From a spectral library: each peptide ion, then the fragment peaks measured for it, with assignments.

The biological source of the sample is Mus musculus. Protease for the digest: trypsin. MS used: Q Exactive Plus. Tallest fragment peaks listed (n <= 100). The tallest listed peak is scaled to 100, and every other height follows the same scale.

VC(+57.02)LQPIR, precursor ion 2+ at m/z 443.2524
69.07	2	?
70.07	16	immonium P
72.08	100	immonium V
74.06	4	?
84.04	9	immonium Q-NH3
84.08	19	?
86.06	1	?
86.10	80	immonium L/I
87.06	1	?
88.04	3	?
100.11	4	?
101.07	7	immonium Q
101.11	1	?
102.06	9	?
104.05	3	?
110.07	9	?
112.09	1	immonium R-NH3
112.11	1	?
115.09	1	?
116.07	3	?
117.10	38	?
120.08	10	?
128.11	3	?
129.10	16	?
130.09	9	?
131.12	1	?
133.04	6	immonium C(cam)
136.08	16	?
136.09	1	?
143.12	8	?
147.11	13	?
154.09	1	?
155.12	1	?
157.13	5	?
158.09	2	y1-NH3
169.10	2	?
171.11	2	?
173.13	4	?
175.12	23	y1
183.11	2	?
183.15	2	PI-CO internal
185.13	3	?
185.16	4	?
187.14	2	?
197.13	2	?
199.11	2	?
199.18	2	?
201.10	1	?
201.12	4	?
204.13	1	?
211.14	3	PI internal
215.14	3	?
225.10	2	?
225.12	1	?
227.10	1	?
229.10	1	?
229.15	3	?
232.11	12	a2
242.15	3	LQ internal
243.08	12	?
244.17	4	?
246.13	13	C(+57.02)L-CO internal
246.15	1	?
260.11	34	b2
261.15	4	?
262.14	2	?
274.12	6	C(+57.02)L internal
274.19	4	?
276.17	2	?
282.18	6	?
288.20	4	y2
368.23	12	y3-NH3
373.19	5	b3
385.21	2	?
385.25	49	y3
389.21	1	?
390.21	3	?
393.72	2	y6^2
402.18	5	C(+57.02)LQ internal
404.25	1	?
460.28	2	?
495.30	9	y4-H2O
496.29	9	y4-NH3
513.24	1	?
513.31	27	y4
597.31	2	?
609.37	3	y5-NH3
625.30	4	?
626.40	74	y5
659.36	1	?
786.43	27	y6
Probability: 99%